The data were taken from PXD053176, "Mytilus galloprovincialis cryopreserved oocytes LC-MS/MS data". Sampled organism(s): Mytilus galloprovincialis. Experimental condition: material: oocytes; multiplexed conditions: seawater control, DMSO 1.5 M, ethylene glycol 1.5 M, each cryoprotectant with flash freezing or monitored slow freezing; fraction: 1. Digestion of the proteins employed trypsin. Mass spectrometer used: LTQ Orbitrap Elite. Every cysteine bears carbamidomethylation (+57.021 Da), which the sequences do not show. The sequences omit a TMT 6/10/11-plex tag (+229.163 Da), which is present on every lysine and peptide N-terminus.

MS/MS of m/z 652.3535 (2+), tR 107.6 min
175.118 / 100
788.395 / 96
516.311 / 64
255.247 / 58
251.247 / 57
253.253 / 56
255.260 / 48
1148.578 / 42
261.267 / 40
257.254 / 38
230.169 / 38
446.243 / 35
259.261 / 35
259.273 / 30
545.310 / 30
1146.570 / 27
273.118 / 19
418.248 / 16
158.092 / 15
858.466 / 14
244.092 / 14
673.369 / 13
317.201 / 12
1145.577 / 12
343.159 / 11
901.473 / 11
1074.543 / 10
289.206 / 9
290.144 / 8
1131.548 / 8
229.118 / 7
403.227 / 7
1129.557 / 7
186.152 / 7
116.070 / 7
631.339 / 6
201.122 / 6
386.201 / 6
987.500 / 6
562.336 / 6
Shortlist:
- SEVQDILDR (confidence 99%)
Molecular formula: C52[13C]4H95N14[15N]O20
Backbone bonds with an ion: 8 of 8
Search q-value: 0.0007
Source protein: Endothelin-converting enzyme 1 (MGAL_10B028404, A0A8B6C8M8)
Measured neutral mass: 1302.692 Da
Order taken from the database: none
Peak identities:
175.118 / 100 y1
788.395 / 96 b5
516.311 / 64 y4
255.247 / 58 unassigned
251.247 / 57 unassigned
253.253 / 56 unassigned
255.260 / 48 unassigned
1148.578 / 42 unassigned
261.267 / 40 unassigned
257.254 / 38 unassigned
230.169 / 38 intact tag
446.243 / 35 b2
259.261 / 35 unassigned
259.273 / 30 unassigned
545.310 / 30 b3
1146.570 / 27 unassigned
273.118 / 19 y2-NH3
418.248 / 16 a2
158.092 / 15 y1-NH3
858.466 / 14 y7
244.092 / 14 internal-QD
673.369 / 13 b4
317.201 / 12 b1
1145.577 / 12 unassigned
343.159 / 11 internal-VQD
901.473 / 11 b6
1074.543 / 10 unassigned
289.206 / 9 a1
290.144 / 8 y2
1131.548 / 8 unassigned
229.118 / 7 internal-EV
403.227 / 7 y3
1129.557 / 7 unassigned
186.152 / 7 unassigned
116.070 / 7 unassigned
631.339 / 6 y5
201.122 / 6 internal-EV-CO
386.201 / 6 y3-NH3
987.500 / 6 y8
562.336 / 6 unassigned